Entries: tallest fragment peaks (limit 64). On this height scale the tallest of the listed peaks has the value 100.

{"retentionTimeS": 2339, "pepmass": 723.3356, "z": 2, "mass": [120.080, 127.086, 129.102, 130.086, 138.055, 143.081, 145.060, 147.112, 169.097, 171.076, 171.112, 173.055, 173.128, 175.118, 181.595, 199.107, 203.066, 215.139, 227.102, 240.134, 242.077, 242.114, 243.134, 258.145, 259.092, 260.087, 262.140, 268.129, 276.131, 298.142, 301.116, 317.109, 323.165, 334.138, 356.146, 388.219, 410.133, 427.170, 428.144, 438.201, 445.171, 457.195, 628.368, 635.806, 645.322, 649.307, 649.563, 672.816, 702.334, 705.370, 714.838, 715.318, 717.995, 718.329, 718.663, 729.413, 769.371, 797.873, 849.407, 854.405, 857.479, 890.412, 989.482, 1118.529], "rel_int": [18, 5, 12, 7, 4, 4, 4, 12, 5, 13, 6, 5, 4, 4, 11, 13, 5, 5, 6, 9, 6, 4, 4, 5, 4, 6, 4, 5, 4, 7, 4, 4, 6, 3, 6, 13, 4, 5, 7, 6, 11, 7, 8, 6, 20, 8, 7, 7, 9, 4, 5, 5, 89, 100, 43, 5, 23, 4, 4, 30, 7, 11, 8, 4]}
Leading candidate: TPEEVSTPAEEEK
Probability: 90%
Other possibilities: none close
Modified residues: none; Elemental formula: C60H96N14O27; Intensity explained: 15%; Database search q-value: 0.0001; Source protein: Ankyrin-2 (ANK2, Q01484); Taxon: Homo sapiens; Order not shown by the fragments: S6-T7, P8-E12
Identified fragments: 199.11 [b2]; 129.10 [y1-H2O]; 147.11 [y1]; 890.41 [y8]; 702.33 [y6]; 989.48 [y9]; 457.20 [b4]; 130.09 [y1-NH3]; 672.82 [y12^2+]; 171.11 [a2]; 258.15 [y2-H2O]; 1118.53 [y10]

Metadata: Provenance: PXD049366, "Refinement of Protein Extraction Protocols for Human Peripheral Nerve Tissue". Derived from Homo sapiens. Sample details: material: sural nerve tissue, fresh frozen; extract: RIPA buffer then 8 M urea, Bullet Blender; dose: 4700 µg tissue. Enzyme: trypsin. Setup: Orbitrap Eclipse, HCD.